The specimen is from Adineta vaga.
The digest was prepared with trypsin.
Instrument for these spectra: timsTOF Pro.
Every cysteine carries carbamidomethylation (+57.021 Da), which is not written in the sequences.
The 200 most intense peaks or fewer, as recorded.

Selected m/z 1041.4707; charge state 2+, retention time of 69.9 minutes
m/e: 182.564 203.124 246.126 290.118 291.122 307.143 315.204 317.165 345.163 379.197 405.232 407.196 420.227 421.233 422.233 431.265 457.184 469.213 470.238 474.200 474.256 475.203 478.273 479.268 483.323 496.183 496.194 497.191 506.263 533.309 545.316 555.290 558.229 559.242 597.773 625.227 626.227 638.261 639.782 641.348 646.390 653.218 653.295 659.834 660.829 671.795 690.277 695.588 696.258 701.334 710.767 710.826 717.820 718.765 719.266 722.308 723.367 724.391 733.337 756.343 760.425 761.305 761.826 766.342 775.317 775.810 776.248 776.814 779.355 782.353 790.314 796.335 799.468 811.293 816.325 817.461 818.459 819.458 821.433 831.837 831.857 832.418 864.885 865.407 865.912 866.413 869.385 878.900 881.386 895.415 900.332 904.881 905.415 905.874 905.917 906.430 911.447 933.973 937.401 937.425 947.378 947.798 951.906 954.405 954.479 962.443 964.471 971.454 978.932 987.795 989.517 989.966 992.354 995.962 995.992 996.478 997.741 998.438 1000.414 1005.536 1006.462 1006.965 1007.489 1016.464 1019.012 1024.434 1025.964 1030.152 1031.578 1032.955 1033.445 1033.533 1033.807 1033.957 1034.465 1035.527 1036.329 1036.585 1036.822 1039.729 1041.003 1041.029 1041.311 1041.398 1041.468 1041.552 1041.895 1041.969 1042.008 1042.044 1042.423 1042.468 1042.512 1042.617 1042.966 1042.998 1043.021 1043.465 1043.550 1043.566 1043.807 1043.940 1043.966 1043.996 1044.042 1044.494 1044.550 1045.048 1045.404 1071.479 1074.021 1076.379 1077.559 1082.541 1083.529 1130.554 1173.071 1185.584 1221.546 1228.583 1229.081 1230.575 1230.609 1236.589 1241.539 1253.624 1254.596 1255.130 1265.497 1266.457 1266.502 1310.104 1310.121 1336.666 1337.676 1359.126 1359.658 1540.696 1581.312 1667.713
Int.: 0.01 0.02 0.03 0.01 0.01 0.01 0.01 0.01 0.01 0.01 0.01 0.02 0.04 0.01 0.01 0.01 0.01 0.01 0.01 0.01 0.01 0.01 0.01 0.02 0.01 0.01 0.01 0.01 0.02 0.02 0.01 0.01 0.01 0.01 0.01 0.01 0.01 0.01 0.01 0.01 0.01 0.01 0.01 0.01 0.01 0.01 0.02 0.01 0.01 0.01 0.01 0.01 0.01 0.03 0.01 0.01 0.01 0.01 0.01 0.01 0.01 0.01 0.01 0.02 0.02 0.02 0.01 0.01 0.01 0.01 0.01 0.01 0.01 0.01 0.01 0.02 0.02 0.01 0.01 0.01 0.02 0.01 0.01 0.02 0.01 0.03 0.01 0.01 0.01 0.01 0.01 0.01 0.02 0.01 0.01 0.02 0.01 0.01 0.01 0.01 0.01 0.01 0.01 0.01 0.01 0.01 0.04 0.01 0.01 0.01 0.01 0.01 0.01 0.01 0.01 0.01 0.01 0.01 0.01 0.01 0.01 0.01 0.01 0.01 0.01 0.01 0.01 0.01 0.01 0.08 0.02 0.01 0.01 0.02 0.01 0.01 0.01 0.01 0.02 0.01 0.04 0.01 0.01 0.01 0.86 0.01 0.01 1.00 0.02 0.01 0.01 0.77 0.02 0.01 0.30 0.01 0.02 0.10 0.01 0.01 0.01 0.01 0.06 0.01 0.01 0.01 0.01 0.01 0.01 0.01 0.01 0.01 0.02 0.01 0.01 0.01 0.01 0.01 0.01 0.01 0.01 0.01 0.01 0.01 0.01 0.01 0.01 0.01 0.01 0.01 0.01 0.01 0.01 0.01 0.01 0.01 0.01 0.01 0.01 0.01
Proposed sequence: CIAEESFYQDGNLILCK + a sodium ion in place of a proton (+21.982 Da) (site open)
ID confidence: good, 90%
Precursor neutral mass: 2080.927 Da
Fragment ions: a2 (246.126) | y2-NH3 (290.118) | y2 (307.143) | a3 (317.165) | b3 (345.163) | y3 (420.227) | y3+i (421.233) | b4 (474.200) | y4 (533.309) | y5 (646.390) | b6 (690.277) | y6 (760.425) | y7 (817.461) | y7+i (818.459) | y7+2i (819.458) | y14²⁺ (869.385) | y8-NH3 (937.425) | y8 (954.479) | b8 (1000.414) | prec-NH3²⁺ (1032.955) | prec²⁺ (1041.468) | prec²⁺+i (1041.969) | y9 (1082.541) | y10-NH3 (1228.583) | b10 (1265.497) | b10+i (1266.502)